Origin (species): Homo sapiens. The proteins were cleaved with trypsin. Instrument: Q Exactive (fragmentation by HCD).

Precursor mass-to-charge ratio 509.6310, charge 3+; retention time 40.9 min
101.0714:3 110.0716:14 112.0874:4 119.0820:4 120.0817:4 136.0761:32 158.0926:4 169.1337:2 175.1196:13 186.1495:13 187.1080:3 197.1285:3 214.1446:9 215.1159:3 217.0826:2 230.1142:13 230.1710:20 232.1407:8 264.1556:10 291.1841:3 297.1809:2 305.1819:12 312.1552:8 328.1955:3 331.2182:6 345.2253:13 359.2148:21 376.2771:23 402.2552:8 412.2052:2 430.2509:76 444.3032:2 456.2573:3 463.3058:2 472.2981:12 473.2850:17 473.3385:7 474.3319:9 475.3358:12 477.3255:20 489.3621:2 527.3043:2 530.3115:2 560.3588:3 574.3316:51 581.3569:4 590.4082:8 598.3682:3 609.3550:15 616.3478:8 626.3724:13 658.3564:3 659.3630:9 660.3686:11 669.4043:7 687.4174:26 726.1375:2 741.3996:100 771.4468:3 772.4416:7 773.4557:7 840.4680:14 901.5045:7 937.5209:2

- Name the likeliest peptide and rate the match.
  [TMT6plex]-EAPVDVLTQIGR, confident

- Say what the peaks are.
  imm Q = 101.0714, imm R-NH3 = 112.0874, y1-NH3+ = 158.0926, int(PV-CO) = 169.1337, y1+ = 175.1196, int(PV) = 197.1285, y2-NH3+ = 215.1159, int(TQ) = 230.1142, cleaved tag = 230.1710, y2+ = 232.1407, int(PVD) = 312.1552, y3-NH3+ = 328.1955, a1+ = 331.2182, y3+ = 345.2253, b1+ = 359.2148, a2+ = 402.2552, b2+ = 430.2509, y4-NH3+ = 456.2573, y4+ = 473.2850, b3+ = 527.3043, y5+ = 574.3316, b4+ = 626.3724, y6-H2O+ = 669.4043, y6+ = 687.4174, b5+ = 741.3996, b6+ = 840.4680, y8+ = 901.5045

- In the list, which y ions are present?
  y1, y2, y3, y4, y5, y6 and y8.

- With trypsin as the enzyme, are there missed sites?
  Missed cleavages: none.

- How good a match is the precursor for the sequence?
  Calculated m/z 509.6295 implies an error of +2.9 ppm.

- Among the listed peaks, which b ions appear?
  b1, b2, b3, b4, b5 and b6.